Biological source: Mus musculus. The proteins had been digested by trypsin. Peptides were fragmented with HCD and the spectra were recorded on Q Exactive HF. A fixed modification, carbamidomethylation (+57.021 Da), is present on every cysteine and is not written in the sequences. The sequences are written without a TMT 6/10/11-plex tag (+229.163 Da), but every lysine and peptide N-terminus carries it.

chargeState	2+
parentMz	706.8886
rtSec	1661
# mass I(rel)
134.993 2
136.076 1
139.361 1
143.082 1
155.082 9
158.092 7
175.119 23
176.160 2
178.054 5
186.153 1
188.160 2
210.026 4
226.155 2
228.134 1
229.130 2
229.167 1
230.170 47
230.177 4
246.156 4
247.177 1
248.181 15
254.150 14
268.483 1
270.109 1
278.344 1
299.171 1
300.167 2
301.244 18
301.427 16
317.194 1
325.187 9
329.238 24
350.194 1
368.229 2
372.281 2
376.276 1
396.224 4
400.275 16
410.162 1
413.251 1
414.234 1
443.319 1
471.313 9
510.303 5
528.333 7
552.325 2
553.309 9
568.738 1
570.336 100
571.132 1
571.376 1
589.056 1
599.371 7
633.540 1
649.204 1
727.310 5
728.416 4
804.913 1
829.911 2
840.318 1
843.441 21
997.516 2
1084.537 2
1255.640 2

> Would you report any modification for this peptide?
No, there is none to report.

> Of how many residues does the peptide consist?
13 residues long.

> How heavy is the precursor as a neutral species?
The expression (m/z − 1.00728) × 2 evaluates to 1411.763 Da.

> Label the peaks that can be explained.
m/z 570.336: y6
m/z 230.170: intact tag
m/z 329.238: b1
m/z 175.119: y1
m/z 843.441: b7
m/z 301.244: a1
m/z 400.275: b2
m/z 254.150: internal PGV
m/z 471.313: b3
m/z 553.309: y6-NH3
m/z 155.082: internal PG
m/z 325.187: internal PGVA
m/z 158.092: y1-NH3
m/z 599.371: b5
m/z 528.333: b4
m/z 396.224: internal PGVAA
m/z 728.416: b6
m/z 246.156: y2
m/z 372.281: a2
m/z 229.130: y2-NH3
m/z 300.167: y3-NH3
m/z 1084.537: y12
m/z 997.516: b9
m/z 228.134: internal GVA
m/z 571.376: a5
m/z 299.171: internal GVAA
m/z 317.194: y3
m/z 443.319: a3
m/z 270.109: internal DPG
m/z 143.082: internal AA

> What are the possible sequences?
* VAAGAEDPGVAAR | almost certain

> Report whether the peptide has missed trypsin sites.
No, none.

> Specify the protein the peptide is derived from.
L-fucose kinase (Fcsk, Q7TMC8), residues 593 to 605.